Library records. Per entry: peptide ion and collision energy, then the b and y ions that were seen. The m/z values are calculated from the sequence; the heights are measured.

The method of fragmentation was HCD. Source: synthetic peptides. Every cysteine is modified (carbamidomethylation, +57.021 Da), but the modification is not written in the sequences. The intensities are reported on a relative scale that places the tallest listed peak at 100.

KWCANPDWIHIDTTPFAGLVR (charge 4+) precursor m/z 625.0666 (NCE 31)
175.119 : 11 = y1
258.169 : 3 = y5++
274.187 : 8 = y2
315.182 : 2 = b2
380.229 : 55 = y7++
387.271 : 8 = y3
444.293 : 78 = y4
475.212 : 4 = b3
515.330 : 100 = y5
529.729 : 1 = b8++
546.249 : 5 = b4
586.271 : 1 = b9++
654.801 : 20 = b10++
660.292 : 9 = b5
662.398 : 48 = y6
663.862 : 2 = y12++
711.343 : 13 = b11++
759.451 : 38 = y7
768.856 : 18 = b12++
819.380 : 13 = b13++
869.904 : 24 = b14++
872.372 : 9 = b7
991.965 : 4 = b16++
1058.451 : 3 = b8
1171.535 : 12 = b9
1189.658 : 1 = y11
1308.594 : 1 = b10

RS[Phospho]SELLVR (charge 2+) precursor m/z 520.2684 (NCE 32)
175.119 : 100 = y1
274.187 : 11 = y2
324.107 : 23 = b2
387.271 : 13 = y3
500.355 : 30 = y4
540.181 : 11 = b4
629.398 : 9 = y5
653.265 : 22 = b5
716.430 : 46 = y6
766.349 : 27 = b6
865.418 : 17 = b7

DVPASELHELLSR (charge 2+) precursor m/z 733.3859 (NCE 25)
215.103 : 2 = b2
262.151 : 1 = y2
312.155 : 1 = b3
488.319 : 1 = y4
542.293 : 3 = y9++
617.362 : 1 = y5
626.338 : 100 = y11++
675.872 : 5 = y12++
754.421 : 5 = y6
867.505 : 2 = y7
996.547 : 1 = y8
1083.579 : 2 = y9
1154.616 : 1 = y10
1251.669 : 4 = y11

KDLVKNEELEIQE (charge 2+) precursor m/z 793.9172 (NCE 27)
148.060 : 8 = y1
244.129 : 21 = b2
276.119 : 100 = y2
357.213 : 15 = b3
389.203 : 33 = y3
456.282 : 42 = b4
478.756 : 4 = b8++
518.246 : 7 = y4
535.298 : 14 = b9++
584.377 : 19 = b5
599.819 : 81 = b10++
631.330 : 4 = y5
656.361 : 56 = b11++
698.420 : 6 = b6
720.391 : 63 = b12++
760.372 : 1 = y6
827.462 : 11 = b7
956.505 : 19 = b8
1003.458 : 2 = y8
1069.589 : 33 = b9
1131.553 : 9 = y9
1198.631 : 66 = b10
1230.621 : 3 = y10
1311.715 : 66 = b11
1343.705 : 3 = y11
1458.732 : 2 = y12

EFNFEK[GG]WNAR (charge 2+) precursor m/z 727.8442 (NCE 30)
175.119 : 16 = y1
246.156 : 19 = y2
277.118 : 25 = b2
360.199 : 46 = y3
391.161 : 27 = b3
394.712 : 3 = y5++
532.767 : 21 = y7++
538.230 : 7 = b4
546.278 : 98 = y4
589.789 : 18 = y8++
663.323 : 8 = y9++
667.272 : 5 = b5
788.416 : 79 = y5
917.459 : 100 = y6
1064.527 : 71 = y7
1178.570 : 48 = y8

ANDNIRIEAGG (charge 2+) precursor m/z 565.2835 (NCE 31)
133.061 : 78 = y2
186.087 : 57 = b2
204.098 : 53 = y3
301.114 : 22 = b3
342.675 : 7 = b6++
415.157 : 13 = b4
446.225 : 7 = y5
463.738 : 23 = b8++
499.257 : 17 = b9++
527.767 : 5 = b10++
528.241 : 11 = b5
602.326 : 83 = y6
684.342 : 31 = b6
715.410 : 38 = y7
797.426 : 19 = b7
829.453 : 49 = y8
926.469 : 85 = b8
944.480 : 100 = y9
997.506 : 28 = b9
1058.522 : 8 = y10

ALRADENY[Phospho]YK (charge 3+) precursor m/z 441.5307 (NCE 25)
147.113 : 22 = y1
171.118 : 4 = b3++
185.128 : 12 = b2
264.150 : 13 = b5++
277.107 : 2 = y3++
310.176 : 56 = y2
328.672 : 9 = b6++
334.128 : 6 = y4++
341.230 : 16 = b3
385.693 : 4 = b7++
412.267 : 9 = b4
507.208 : 16 = b8++
527.294 : 71 = b5
553.206 : 94 = y3
569.732 : 100 = y8++
626.274 : 87 = y9++
656.336 : 56 = b6
667.249 : 62 = y4
770.379 : 27 = b7
796.291 : 6 = y5
911.318 : 2 = y6
982.355 : 2 = y7
1013.409 : 2 = b8

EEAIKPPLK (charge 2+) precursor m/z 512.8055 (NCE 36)
147.113 : 20 = y1
259.092 : 14 = b2
260.197 : 4 = y2
330.130 : 9 = b3
348.244 : 1 = y6++
357.250 : 14 = y3
383.763 : 4 = y7++
454.302 : 100 = y4
582.397 : 30 = y5
668.361 : 2 = b6
695.481 : 8 = y6
766.519 : 15 = y7
895.561 : 1 = y8